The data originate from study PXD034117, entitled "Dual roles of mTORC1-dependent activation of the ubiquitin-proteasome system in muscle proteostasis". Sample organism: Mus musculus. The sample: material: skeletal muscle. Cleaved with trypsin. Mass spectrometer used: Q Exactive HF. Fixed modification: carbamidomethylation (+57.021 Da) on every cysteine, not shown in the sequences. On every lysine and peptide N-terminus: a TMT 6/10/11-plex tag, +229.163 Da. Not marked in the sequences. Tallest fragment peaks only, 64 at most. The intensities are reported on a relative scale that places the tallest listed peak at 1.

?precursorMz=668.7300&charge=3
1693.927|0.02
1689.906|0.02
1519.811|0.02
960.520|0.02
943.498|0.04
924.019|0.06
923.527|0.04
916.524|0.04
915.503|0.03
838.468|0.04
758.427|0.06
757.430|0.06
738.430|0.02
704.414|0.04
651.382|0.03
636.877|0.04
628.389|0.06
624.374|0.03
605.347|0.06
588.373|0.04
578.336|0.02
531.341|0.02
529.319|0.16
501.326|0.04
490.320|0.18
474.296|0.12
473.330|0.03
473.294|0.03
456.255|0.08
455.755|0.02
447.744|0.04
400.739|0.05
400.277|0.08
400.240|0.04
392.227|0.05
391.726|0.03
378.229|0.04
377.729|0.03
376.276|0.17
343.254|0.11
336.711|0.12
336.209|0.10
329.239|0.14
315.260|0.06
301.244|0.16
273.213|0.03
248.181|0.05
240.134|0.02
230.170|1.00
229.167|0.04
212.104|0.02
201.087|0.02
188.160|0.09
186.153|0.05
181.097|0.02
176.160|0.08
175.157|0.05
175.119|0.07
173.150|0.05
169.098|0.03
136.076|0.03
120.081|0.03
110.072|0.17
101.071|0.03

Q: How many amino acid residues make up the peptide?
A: Residue count: 12.

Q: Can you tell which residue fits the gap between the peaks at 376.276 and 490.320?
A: Observed difference: 114.044. Matching residue: asparagine (N). Residue mass: 114.043.

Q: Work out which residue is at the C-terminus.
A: Lysine [K].

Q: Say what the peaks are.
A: intact tag (230.17), a1 (301.24), b1 (329.24), y1 (376.28), b2 (400.28), y2-NH3 (473.29), y2 (490.32), a3 (501.33), b3 (529.32), y5 2+ (531.34), y3 (605.35), y7 2+ (624.37), b4 (628.39), y4 (704.41), y9 2+ (738.43), b5 (757.43), y11 2+ (838.47), a7 (915.50), b7 (943.50)

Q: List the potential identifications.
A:
  VAEVEGEKVDNK (prob. 0.99)